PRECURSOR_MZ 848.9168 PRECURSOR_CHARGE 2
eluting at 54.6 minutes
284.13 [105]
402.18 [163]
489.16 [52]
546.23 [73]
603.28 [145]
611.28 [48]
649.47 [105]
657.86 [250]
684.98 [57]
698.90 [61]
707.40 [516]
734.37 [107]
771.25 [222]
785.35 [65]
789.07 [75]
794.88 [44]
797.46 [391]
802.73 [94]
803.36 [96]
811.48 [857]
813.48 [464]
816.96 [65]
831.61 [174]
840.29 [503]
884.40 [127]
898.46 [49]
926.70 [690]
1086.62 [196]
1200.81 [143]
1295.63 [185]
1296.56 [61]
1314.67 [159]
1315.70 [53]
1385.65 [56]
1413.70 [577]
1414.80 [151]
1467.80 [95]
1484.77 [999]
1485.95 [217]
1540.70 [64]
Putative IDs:
1. (tmt)-GDSGGPLLC(cam)NNVAHG (99%)
Mods: a TMT 6/10/11-plex tag on the N-terminus and carbamidomethylation on C9; Molecular formula: C67[13C]4H114N21[15N]O24S; Calculated monoisotopic mass: 1695.8202 Da; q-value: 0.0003; From protein: Cathepsin G (CTSG, P08311); Position in protein: 199-213; Neutral mass: 1695.819 Da; Termini: one end was not made by the enzyme; Order not fixed by the main ion series: G1-D2, P6-L7
Fragment annotation:
284.13 [105] y3
402.18 [163] b2
489.16 [52] b3
546.23 [73] b4
603.28 [145] b5
611.28 [48] y6
649.47 [105] ?
657.86 [250] ?
684.98 [57] ?
698.90 [61] ?
707.40 [516] ?
734.37 [107] ?
771.25 [222] y7
785.35 [65] a7
789.07 [75] ?
794.88 [44] ?
797.46 [391] ?
802.73 [94] ?
803.36 [96] ?
811.48 [857] b14^2+
813.48 [464] b7
816.96 [65] ?
831.61 [174] ?
840.29 [503] precursor-18^2+
884.40 [127] y8
898.46 [49] a8
926.70 [690] b8
1086.62 [196] b9
1200.81 [143] ?
1295.63 [185] y13
1296.56 [61] ?
1314.67 [159] b11
1315.70 [53] b11 isotope
1385.65 [56] a12
1413.70 [577] b12
1414.80 [151] b12 isotope
1467.80 [95] b13-17
1484.77 [999] b13
1485.95 [217] b13 isotope
1540.70 [64] ?

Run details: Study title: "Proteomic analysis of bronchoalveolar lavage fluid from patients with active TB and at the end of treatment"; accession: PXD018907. The origin of the sample is Homo sapiens. Conditions of this sample: material: bronchoalveolar lavage fluid supernatant; mixed groups: active TB pretreatment and end of treatment in one TMT set; extract: albumin and IgG depleted, C18 StageTip fractionated peptides; fraction: fraction 3. Protease used: trypsin. Setup: Orbitrap Fusion Lumos, CID. The fragment scans are low resolution (about ±0.5 m/z).